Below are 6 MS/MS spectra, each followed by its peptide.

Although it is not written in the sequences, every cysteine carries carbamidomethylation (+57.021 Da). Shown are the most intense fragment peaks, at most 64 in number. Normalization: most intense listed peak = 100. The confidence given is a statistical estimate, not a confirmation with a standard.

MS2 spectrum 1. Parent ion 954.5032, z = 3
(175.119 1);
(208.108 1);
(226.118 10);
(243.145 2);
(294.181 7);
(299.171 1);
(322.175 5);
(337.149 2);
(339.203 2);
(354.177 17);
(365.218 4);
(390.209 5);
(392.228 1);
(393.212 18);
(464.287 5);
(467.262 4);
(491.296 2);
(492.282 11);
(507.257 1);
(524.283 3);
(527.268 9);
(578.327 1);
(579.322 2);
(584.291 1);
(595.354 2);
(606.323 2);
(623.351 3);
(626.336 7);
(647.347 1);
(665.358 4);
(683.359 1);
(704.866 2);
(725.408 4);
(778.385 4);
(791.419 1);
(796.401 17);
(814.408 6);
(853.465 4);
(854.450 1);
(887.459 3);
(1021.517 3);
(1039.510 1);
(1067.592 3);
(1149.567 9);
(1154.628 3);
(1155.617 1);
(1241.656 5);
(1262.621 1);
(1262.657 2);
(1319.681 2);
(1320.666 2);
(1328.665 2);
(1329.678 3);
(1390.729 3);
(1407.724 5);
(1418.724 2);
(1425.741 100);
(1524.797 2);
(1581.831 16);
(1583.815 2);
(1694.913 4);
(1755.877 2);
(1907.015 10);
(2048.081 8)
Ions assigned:
175.119: y1
390.209: y4
527.268: y5
626.336: y6
725.408: y7
853.465: y8
1067.592: y10
1154.628: y11
1241.656: y12
1425.741: y14
1524.797: y15
1581.831: y16
791.419: y16²⁺
1694.913: y17
2048.081: y20
226.118: b2
339.203: b3
814.408: b8
1407.724: y14-H2O
704.866: y14-NH3²⁺
208.108: b2-H2O
322.175: b3-NH3
392.228: b4-H2O
393.212: b4-NH3
491.296: b5-H2O
492.282: b5-NH3
578.327: b6-H2O
665.358: b7-H2O
796.401: b8-H2O
1021.517: b10-H2O
1149.567: b11-H2O
1262.657: b12-H2O
1319.681: b13-H2O
1320.666: b13-NH3
299.171: internal-QIG
354.177: internal-PQQ
467.262: internal-PQQI
524.283: internal-PQQIG
623.351: internal-PQQIGV
ID: QPIAVSSMPQQIGVPSSSLTQVVHSAGR
Confidence: confident
Close rivals: none in contention

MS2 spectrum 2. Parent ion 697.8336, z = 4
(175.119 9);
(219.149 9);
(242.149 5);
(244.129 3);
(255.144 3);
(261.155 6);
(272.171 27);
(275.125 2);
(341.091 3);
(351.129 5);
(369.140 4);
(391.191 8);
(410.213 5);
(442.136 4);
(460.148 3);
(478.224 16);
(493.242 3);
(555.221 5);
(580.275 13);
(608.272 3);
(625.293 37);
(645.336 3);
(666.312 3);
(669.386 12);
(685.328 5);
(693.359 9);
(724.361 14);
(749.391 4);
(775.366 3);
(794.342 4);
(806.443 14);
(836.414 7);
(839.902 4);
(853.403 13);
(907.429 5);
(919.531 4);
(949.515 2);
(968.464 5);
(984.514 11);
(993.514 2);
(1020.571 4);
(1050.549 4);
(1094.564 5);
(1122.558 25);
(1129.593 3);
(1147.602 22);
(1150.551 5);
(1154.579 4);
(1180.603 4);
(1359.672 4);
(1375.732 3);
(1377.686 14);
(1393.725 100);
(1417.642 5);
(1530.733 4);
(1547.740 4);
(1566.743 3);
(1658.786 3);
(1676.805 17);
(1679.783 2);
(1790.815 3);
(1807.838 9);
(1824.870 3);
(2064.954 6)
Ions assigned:
175.119: y1
391.191: y3
478.224: y4
625.293: y5
724.361: y6
853.403: y7
242.149: b2
493.242: b12³⁺
1676.805: b14
1807.838: b15
968.464: b16²⁺
2064.954: b17
608.272: y5-NH3
1530.733: b13-H2O
1658.786: b14-H2O
1790.815: b15-NH3
ID: LQQNFDKLEHHSAQMQEVFSSER
Confidence: probable
Close rivals: none in contention

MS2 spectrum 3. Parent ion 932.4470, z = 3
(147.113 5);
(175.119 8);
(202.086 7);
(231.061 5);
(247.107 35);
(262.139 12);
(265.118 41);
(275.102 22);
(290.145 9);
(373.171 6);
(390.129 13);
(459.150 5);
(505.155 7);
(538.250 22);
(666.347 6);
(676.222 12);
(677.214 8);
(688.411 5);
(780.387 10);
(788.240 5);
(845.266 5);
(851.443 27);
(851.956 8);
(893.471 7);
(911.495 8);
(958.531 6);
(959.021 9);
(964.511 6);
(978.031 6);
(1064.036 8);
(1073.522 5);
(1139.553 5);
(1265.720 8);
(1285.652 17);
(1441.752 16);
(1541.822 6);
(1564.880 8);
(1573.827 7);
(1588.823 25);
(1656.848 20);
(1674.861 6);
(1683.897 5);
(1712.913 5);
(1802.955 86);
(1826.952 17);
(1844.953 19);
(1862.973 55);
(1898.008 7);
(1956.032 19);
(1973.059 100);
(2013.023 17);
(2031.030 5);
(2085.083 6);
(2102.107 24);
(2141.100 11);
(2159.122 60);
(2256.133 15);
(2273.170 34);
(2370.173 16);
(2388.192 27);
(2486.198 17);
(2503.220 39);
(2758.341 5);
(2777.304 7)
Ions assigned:
147.113: y1
262.139: y2
538.250: y4
666.347: y5
780.387: y6
964.511: y8
1285.652: y11
1441.752: y12
1588.823: y13
1802.955: y15
958.531: y16²⁺
1973.059: y17
2102.107: y18
2159.122: y19
2273.170: y20
2388.192: y21
2503.220: y22
373.171: y3-H2O
1683.897: y14-H2O
893.471: y15-NH3²⁺
1956.032: y17-NH3
978.031: y17-H2O²⁺
2085.083: y18-NH3
2141.100: y19-H2O
2256.133: y20-NH3
2370.173: y21-H2O
2486.198: y22-NH3
275.102: b2-H2O
390.129: b3-H2O
505.155: b4-H2O
676.222: b6-H2O
265.118: a2
231.061: internal-DD
ID: EYDDNGEGITLFRPSHLANKFEDK
Confidence: confident
Close rivals: none in contention

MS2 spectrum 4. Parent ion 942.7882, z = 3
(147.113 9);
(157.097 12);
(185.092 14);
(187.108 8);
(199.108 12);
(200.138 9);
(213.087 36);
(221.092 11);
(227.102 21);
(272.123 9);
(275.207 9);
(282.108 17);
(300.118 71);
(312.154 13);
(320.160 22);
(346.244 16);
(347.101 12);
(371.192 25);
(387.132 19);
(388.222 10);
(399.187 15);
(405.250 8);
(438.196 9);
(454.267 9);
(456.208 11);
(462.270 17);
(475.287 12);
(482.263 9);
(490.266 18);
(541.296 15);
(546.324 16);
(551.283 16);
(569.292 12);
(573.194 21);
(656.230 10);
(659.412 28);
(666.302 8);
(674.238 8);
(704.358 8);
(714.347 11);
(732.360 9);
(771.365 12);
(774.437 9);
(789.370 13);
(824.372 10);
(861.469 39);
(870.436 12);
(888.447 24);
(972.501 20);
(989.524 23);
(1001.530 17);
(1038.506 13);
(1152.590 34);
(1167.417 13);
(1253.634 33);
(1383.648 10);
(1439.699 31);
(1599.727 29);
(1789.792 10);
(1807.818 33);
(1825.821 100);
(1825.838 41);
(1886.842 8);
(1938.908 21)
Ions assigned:
147.113: y1
275.207: y2
346.244: y3
475.287: y4
546.324: y5
659.412: y6
774.437: y7
861.469: y8
989.524: y9
1152.590: y10
1253.634: y11
1439.699: y13
1599.727: y14
1825.821: y16
1938.908: y17
185.092: b2
300.118: b3
399.187: b4
456.208: b5
569.292: b6
732.360: b7
789.370: b8
888.447: b9
1001.530: b10
972.501: y9-NH3
1807.818: y16-H2O
282.108: b3-H2O
438.196: b5-H2O
551.283: b6-H2O
714.347: b7-H2O
771.365: b8-H2O
870.436: b9-H2O
157.097: a2
272.123: a3
371.192: a4
541.296: a6
704.358: a7
199.108: internal-PE-CO
200.138: internal-AK
213.087: internal-PD
221.092: internal-YG
227.102: internal-PE
312.154: internal-PDV
320.160: internal-YGV
347.101: internal-ECG
387.132: internal-PEC
482.263: internal-PDVGL
573.194: internal-PECGE
ID: SPDVGLYGVIPECGETYQSDLAEAKK
Confidence: confident
Close rivals: none in contention

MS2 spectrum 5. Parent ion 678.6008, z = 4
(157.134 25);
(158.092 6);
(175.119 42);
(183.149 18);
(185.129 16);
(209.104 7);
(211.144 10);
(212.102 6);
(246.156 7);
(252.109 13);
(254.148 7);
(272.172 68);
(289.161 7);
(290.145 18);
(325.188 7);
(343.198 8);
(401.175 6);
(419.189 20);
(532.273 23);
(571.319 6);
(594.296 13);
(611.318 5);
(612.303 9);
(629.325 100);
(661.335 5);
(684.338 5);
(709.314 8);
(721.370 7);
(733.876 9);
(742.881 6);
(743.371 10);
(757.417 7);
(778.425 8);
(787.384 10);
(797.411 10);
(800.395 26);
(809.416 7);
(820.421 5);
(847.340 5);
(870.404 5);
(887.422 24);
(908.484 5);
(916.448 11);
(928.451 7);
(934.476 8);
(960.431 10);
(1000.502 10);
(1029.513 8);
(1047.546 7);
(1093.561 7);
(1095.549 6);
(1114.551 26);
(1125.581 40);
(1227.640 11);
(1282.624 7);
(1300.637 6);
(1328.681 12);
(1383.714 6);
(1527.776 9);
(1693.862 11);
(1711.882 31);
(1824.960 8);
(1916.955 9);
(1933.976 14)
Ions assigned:
175.119: y1
290.145: y2
419.189: y3
532.273: y4
629.325: y5
743.371: y6
800.395: y7
887.422: y8
1000.502: y9
1114.551: y10
1227.640: y11
1328.681: y12
1933.976: y18
185.129: b2
343.198: b4
778.425: b8
1383.714: b14
742.881: b15²⁺
1711.882: b17
1824.960: b18
158.092: y1-NH3
401.175: y3-H2O
611.318: y5-H2O
612.303: y5-NH3
870.404: y8-NH3
809.416: y15-H2O²⁺
1916.955: y18-NH3
254.148: b3-H2O
325.188: b4-H2O
733.876: b15-H2O²⁺
1693.862: b17-H2O
157.134: a2
183.149: internal-PL-CO
209.104: internal-AH
211.144: internal-PL
212.102: internal-NP
252.109: internal-HN
ID: LASALAHNPNSGLHTINLSGNPLEDR
Confidence: confident
Close rivals: none in contention

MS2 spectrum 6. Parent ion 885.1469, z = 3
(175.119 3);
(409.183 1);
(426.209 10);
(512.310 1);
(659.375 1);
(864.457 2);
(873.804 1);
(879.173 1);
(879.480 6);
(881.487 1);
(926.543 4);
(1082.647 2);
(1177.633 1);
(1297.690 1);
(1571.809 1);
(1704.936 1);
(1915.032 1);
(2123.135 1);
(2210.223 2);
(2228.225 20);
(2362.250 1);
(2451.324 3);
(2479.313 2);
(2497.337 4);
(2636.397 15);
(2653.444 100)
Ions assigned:
175.119: y1
926.543: y10
1082.647: y11
1915.032: y19
2228.225: y22
2497.337: y25
426.209: b4
881.487: b9
1177.633: b12
1571.809: b15
864.457: b16²⁺
2123.135: b21
2479.313: b25
2210.223: y22-H2O
409.183: b4-NH3
1297.690: b13-NH3
2362.250: b24-H2O
2451.324: a25
879.480: precursor-NH3³⁺
2653.444: precursor
ID: RGPDSILAAPAQHQERPGAVAIGSVR
Confidence: probable
Close rivals: none in contention

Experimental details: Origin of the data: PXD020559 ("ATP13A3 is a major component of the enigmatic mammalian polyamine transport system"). The analysed material came from Cricetulus griseus. The study asks why mutant Chinese hamster ovary cells (CHO-MG) take up less polyamine and resist the polyamine synthesis inhibitor MGBG. Label-free membrane proteomics compared four biological replicates each of wild-type CHO and CHO-MG cells, alongside genome sequencing and knockdown or complementation of ATP13A3. The peptides result from digestion with trypsin. Which instrument? Q Exactive HF. These are deconvoluted peaks, so an ion of higher charge, the precursor included, can appear at its 1+ m/z.